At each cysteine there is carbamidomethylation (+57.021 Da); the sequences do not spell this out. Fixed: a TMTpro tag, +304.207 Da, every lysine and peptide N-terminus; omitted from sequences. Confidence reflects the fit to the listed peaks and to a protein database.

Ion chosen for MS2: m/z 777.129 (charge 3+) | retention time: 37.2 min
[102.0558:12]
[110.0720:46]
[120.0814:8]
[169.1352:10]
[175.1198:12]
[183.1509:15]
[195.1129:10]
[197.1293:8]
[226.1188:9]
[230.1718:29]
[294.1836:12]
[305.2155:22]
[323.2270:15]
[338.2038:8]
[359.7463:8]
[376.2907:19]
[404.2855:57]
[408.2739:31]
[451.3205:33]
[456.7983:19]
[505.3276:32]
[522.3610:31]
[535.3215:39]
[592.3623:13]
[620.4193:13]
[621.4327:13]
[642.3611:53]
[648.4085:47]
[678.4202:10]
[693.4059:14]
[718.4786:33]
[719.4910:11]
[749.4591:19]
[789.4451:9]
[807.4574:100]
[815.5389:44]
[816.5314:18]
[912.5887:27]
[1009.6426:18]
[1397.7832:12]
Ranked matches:
- VTSTNPLTTTPPPPVAK (prob. 99%)
Mods: only the fixed ones | Elemental formula: C93[13C]14H179N21[15N]4O31 | Matched intensity: 60% | Bonds covered: 12 of 16 | Taxon: Mus musculus | Observed mass: 2328.365 Da | Residues the ladder does not order: P6-T10
Assigned peaks:
ion	m/z
y1	451.32
y2	522.36
y3	621.43
y4	718.48
y4^2	359.75
y5	815.54
y5^2	408.27
y6	912.59
y6^2	456.80
y7	1009.64
b1	404.29
b2	505.33
b3	592.36
b4	693.41
b5	807.46
b5-H2O	789.45
a1	376.29
internal-PV-CO	169.14
internal-PP	195.11
internal-PV	197.13
internal-PPV	294.18
cleaved tag	305.22

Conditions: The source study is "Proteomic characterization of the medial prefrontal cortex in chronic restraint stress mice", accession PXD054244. Organism(s): Mus musculus. Recorded for this sample: material: medial prefrontal cortex. The peptides come from proteins digested with trypsin. Measurements were performed with Orbitrap Fusion Lumos as the instrument.